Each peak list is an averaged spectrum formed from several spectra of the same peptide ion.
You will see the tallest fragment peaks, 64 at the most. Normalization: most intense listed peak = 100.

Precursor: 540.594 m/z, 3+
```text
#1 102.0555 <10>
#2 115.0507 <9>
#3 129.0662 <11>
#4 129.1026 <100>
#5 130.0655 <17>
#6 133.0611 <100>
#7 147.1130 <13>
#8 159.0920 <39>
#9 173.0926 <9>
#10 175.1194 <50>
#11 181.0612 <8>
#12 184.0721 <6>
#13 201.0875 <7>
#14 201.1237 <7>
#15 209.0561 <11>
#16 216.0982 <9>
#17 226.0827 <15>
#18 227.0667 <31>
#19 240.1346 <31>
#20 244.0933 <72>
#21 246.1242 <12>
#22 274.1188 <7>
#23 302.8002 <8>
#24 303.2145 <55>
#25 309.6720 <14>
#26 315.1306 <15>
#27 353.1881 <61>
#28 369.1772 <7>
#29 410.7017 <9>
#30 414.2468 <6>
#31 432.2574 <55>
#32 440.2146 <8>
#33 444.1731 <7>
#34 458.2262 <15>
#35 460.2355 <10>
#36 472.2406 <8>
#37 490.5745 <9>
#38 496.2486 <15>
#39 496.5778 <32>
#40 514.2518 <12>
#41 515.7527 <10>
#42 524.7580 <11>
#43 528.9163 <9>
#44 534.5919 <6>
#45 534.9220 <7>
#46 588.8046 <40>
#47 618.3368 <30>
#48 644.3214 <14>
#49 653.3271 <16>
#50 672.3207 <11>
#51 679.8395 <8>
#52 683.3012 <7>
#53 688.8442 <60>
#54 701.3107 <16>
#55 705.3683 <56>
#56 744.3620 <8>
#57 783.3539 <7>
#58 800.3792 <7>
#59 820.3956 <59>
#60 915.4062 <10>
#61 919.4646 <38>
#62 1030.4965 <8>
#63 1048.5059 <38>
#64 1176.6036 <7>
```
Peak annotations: 175.1194 is y1 +R, 303.2145 is y2 +K, 432.2574 is y3 +E, 618.3368 is y4 +W, 309.6720 is y4++, 705.3683 is y5 +S, 353.1881 is y5++, 820.3956 is y6 +D, 410.7017 is y6++, 919.4646 is y7 +V, 460.2355 is y7++, 1048.5059 is y8 +E, 524.7580 is y8++, 1176.6036 is y9 +K, 588.8046 is y9++, 653.3271 is y10++ +E, 688.8442 is y11++ +A, 244.0933 is b2 +DQ, 315.1306 is b3 +A, 444.1731 is b4 +E, 701.3107 is b6 +KE, 800.3792 is b7 +V, 915.4062 is b8 +D, 414.2468 is y3-H2O, 1030.4965 is y8-H2O, 515.7527 is y8-H2O++, 644.3214 is y10-H2O++, 679.8395 is y11-H2O++, 744.3620 is y12-NH3++, 226.0827 is b2-H2O, 227.0667 is b2-NH3, 683.3012 is b6-H2O, 783.3539 is b7-NH3, 216.0982 is a2, 534.5919 is precursor-H2O+++, 534.9220 is precursor-NH3+++, 173.0926 is int AE-CO, 201.0875 is int AE, 246.1242 is int SW-CO, 274.1188 is int SW, 458.2262 is int AEKE, 472.2406 is int KEVD, 102.0555 is imm E, 159.0920 is imm W
Likeliest peptide: DQAEKEVDSWEKR
How sure: 99%
PTMs: none
Bond coverage: 11 of 12
Residues the ladder does not order: D1-Q2

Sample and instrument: Organism: Escherichia coli. How were the ions fragmented? By HCD.